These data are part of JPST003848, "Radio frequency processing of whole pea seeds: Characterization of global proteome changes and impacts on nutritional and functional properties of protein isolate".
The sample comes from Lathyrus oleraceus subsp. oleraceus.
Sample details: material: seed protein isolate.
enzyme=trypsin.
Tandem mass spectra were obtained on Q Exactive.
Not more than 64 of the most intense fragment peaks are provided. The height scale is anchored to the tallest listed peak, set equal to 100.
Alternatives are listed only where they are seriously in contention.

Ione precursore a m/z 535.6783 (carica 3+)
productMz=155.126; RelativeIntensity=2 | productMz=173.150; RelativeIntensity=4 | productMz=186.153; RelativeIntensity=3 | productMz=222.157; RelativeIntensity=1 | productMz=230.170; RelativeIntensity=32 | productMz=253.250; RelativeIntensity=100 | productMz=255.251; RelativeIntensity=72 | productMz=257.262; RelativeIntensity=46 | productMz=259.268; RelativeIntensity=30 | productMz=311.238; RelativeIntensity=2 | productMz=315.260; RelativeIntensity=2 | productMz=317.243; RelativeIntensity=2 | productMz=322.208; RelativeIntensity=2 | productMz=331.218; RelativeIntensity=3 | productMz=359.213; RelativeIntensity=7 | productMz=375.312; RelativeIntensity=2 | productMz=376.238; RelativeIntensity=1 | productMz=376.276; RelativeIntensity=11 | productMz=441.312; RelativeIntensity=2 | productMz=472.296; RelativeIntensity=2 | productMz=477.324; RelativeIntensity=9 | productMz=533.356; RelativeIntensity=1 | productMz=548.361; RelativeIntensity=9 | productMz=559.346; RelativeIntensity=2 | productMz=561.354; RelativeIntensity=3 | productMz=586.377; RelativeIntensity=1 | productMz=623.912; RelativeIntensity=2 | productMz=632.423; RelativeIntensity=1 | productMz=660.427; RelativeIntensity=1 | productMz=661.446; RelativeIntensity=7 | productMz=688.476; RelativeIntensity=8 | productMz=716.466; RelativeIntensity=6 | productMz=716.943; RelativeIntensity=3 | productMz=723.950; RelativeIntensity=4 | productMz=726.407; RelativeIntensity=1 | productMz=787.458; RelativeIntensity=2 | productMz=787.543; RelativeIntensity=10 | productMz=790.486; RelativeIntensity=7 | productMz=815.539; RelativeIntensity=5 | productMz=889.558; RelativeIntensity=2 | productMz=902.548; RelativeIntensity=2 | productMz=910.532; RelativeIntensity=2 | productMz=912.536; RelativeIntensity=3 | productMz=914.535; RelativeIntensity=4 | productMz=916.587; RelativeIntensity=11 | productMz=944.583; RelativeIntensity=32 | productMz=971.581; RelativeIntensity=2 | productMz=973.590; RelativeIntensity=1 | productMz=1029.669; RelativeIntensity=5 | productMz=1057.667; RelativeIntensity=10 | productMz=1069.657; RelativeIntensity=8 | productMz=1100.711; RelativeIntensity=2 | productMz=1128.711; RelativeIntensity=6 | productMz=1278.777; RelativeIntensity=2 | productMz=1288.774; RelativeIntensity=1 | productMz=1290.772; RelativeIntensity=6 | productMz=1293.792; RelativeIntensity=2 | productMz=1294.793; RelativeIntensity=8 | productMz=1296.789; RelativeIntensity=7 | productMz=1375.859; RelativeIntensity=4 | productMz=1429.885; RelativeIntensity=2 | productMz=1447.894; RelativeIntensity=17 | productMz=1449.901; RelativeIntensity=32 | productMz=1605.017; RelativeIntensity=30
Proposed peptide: (tmt)-EK(tmt)VELATK(tmt) (99%)
Elemental formula: C64[13C]12H132N13[15N]3O20
Calculated monoisotopic mass: 1604.0117 Da
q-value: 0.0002
Residues whose order the peaks leave open: none
Labelled peaks: tag ion (230.170), a1 (331.218), b1 (359.213), y1 (376.276), y2 (477.324), y3 (548.361), internal K(tmt)VE (586.377), y7²⁺ (623.912), y4 (661.446), a2 (688.476), b2 (716.466), a3 (787.543), y5 (790.486), b3 (815.539), y6 (889.558), a4 (916.587), b4 (944.583), a5 (1029.669), b5 (1057.667), a6 (1100.711), b6 (1128.711), prec (1605.017)